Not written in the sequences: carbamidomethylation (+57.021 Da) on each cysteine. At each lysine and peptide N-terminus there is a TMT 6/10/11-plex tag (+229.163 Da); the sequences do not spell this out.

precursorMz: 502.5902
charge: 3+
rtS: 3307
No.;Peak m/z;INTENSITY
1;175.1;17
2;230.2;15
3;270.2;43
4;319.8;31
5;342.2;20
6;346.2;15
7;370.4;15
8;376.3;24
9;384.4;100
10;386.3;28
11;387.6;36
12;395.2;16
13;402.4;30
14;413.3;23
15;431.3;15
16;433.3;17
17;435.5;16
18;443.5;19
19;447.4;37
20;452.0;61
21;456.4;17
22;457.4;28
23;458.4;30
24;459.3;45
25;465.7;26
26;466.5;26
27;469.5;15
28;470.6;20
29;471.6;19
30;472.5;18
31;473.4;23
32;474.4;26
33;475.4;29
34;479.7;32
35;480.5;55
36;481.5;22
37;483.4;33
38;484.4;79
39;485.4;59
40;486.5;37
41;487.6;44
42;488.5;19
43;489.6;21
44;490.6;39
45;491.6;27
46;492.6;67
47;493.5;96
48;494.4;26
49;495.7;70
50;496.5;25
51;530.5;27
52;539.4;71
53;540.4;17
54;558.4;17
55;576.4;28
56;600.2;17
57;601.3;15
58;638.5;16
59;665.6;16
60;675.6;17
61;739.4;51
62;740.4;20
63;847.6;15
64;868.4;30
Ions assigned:
| m/z | ion |
|---|---|
| 175.1 | y1 +R |
| 346.2 | y3 +GN |
| 447.4 | y4 +T |
| 576.4 | y5 +E |
| 739.4 | y6 +Y |
| 370.4 | y6^2 |
| 868.4 | y7 +E |
| 484.4 | y8^2 +V |
| 402.4 | b2 +TA |
| 539.4 | b3 +H |
| 270.2 | b3^2 |
| 638.5 | b4 +V |
| 319.8 | b4^2 |
| 384.4 | b5^2 +E |
| 530.5 | b7^2 +YE |
| 540.4 | b3 isotope |
| 740.4 | y6 isotope |
ID: TAHVEYETGNR (confidence 99%)
PTMs: only the fixed ones | Molecular formula: C61[13C]4H101N18[15N]O22 | Matched intensity: 31% | Backbone bonds with an ion: 8 of 10 | Source protein: Elongation factor Tu (tuf, P33171) | Position in protein: 65-75 | Observed mass: 1504.749 Da | Stretches of unproven order: T1-A2, G9-N10

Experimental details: The biological material was derived from Synechococcus elongatus PCC 7942 = FACHB-805. Sample details: strain: PCC 7942; time: dawn; extract: soluble supernatant fraction. The protease used was trypsin. Instrument: Orbitrap Fusion Lumos (fragmentation by CID). Fragment masses are of low resolution, good to about 0.5 m/z.